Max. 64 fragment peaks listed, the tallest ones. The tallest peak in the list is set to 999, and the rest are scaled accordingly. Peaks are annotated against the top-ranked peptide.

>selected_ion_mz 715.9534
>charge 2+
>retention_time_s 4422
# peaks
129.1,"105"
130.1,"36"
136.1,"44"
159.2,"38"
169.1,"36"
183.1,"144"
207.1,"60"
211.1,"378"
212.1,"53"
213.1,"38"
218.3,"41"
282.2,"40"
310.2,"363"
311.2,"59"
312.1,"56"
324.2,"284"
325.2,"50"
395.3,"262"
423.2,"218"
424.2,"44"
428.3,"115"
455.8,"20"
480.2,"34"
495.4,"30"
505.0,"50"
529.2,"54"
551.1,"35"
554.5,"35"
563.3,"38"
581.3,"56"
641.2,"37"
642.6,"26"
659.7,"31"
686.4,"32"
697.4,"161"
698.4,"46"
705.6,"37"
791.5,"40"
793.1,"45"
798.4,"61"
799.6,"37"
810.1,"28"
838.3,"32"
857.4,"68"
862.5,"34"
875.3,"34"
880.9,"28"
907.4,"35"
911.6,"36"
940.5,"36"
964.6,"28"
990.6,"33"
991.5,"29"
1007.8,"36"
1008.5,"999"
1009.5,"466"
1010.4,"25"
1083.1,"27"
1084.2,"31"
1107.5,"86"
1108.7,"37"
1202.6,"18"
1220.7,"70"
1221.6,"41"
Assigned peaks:
428.3 → y4
529.2 → y5 +T
697.4 → y7 +PA
798.4 → y8 +T
911.6 → y9 +L
1008.5 → y10 +P
1107.5 → y11 +V
554.5 → y11++
1220.7 → y12 +L
211.1 → b2 +IP
324.2 → b3 +L
423.2 → b4 +V
129.1 → y1-H2O
990.6 → y10-H2O
1202.6 → y12-H2O
183.1 → a2
395.3 → a4
424.2 → b4 13C
698.4 → y7 13C
799.6 → y8 13C
1009.5 → y10 13C
1108.7 → y11 13C
1221.6 → y12 13C
Leading candidate: IPLVPLTPATPIAK
Conf.: 0.99
Mods: none
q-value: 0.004
Taxon: Streptococcus sp.
Termini: one end was not made by the enzyme

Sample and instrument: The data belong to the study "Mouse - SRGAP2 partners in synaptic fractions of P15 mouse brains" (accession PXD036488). The sample comes from Mus musculus. Sample details: strain: Swiss; material: brain synaptic membrane fraction; time: postnatal day 15; extract: co-immunoprecipitation, on-bead tryptic digest. Enzyme used for proteolysis: trypsin. The fragmentation method was HCD, and the measurements were made on Orbitrap Fusion. Fragment tolerance: 0.5 m/z.